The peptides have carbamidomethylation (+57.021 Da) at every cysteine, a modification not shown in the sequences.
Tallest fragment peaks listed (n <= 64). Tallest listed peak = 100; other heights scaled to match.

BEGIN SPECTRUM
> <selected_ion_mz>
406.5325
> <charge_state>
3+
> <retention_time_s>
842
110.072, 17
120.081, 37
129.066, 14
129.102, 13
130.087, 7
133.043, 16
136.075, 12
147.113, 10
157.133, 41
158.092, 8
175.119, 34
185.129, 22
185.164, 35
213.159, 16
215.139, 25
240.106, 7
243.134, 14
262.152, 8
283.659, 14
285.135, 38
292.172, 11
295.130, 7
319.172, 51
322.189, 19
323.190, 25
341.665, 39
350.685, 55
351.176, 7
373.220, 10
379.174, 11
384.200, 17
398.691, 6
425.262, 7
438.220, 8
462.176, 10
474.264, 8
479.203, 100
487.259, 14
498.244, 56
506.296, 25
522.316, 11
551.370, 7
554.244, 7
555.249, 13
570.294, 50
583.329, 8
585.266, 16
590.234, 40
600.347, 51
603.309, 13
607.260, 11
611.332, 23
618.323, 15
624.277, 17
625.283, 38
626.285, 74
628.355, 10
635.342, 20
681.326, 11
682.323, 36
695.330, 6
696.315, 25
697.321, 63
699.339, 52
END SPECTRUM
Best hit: FHVNLQCGSR - 99%
PTMs: only the fixed ones; Theoretical neutral mass: 1216.5771 Da; Error: -1.2 ppm; Explained intensity: 33%; Bond coverage: 8 of 9; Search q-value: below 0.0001; Observed mass: 1216.576 Da; Residues whose order the peaks leave open: F1-H2
Ion assignments: y1 (175.119), y2 (262.152), y3 (319.172), y4 (479.203), y4^2 (240.106), y5 (607.260), b2 (285.135), b3 (384.200), b4 (498.244), b5 (611.332), y1-NH3 (158.092), y4-NH3 (462.176), y5-NH3 (590.234), y5-H2O^2 (295.130), internal HVN (351.176), imm. H (110.072), imm. F (120.081), imm. C(cam) (133.043)

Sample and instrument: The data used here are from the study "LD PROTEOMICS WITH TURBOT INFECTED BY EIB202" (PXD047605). Species of origin: Scophthalmus maximus. The sample: material: liver lipid droplets; time: 48 hours post-injection; treatment: PBS injection (control). Enzymatic digestion was performed using trypsin. The mass spectrometer used was Q Exactive HF, with HCD as the fragmentation method.